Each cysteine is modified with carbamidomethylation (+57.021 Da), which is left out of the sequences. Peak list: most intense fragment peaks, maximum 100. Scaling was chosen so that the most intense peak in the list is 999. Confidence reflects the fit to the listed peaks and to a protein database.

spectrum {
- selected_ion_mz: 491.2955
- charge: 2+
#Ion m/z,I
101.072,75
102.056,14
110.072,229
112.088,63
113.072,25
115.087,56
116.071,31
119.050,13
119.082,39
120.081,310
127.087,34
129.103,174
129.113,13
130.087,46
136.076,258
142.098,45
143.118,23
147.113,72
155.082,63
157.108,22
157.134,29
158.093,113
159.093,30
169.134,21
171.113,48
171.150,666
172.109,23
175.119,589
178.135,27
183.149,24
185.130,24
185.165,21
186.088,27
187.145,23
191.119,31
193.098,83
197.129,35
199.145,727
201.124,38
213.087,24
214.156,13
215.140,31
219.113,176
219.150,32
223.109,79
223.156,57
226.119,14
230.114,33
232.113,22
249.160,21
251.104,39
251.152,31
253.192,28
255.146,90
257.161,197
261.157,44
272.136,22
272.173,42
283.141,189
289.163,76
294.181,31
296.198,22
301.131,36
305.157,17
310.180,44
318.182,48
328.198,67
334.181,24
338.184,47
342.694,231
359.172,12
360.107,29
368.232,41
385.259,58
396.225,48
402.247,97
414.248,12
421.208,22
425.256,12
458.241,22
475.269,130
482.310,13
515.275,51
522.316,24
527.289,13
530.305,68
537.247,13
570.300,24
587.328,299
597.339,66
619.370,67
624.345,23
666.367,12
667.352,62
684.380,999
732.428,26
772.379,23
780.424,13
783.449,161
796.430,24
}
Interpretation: VVVPGQIGGR [confident]
Molecular formula: C43H76N14O12
Calculated monoisotopic mass: 980.5767 Da
Share of listed intensity explained: 57%
Protein: Nitrate reductase [NADPH] (nit-3, P08619)
Residues: 344-353
Residues whose order the peaks leave open: none
Peak annotations:
101.072	Q immonium
112.088	R-NH3 immonium
127.087	internal PG-CO
129.113	R immonium
143.118	internal IG-CO
155.082	internal PG
157.108	y1-H2O
158.093	y1-NH3
169.134	internal VP-CO
171.113	internal IG
171.150	a2
175.119	y1
186.088	internal GQ
197.129	internal VP
199.145	b2
272.136	y3-NH3
283.141	internal PGQ
289.163	y3
296.198	internal VVP
334.181	y7-NH3(2+)
342.694	y7(2+)
396.225	internal PGQI
402.247	y4
530.305	y5
570.300	y6-NH3
587.328	y6
667.352	y7-NH3
684.380	y7
783.449	y8

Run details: The sample was prepared from Neurospora crassa. Experimental condition: strain: FGSC 2489; genotype: wild type; medium: Vogel's salts, pre-grown on 2% sucrose; treatment: cellobiose; dose: 0.5%; time: 2 minute. Digestion was done with trypsin. What were the spectra measured on? Q Exactive.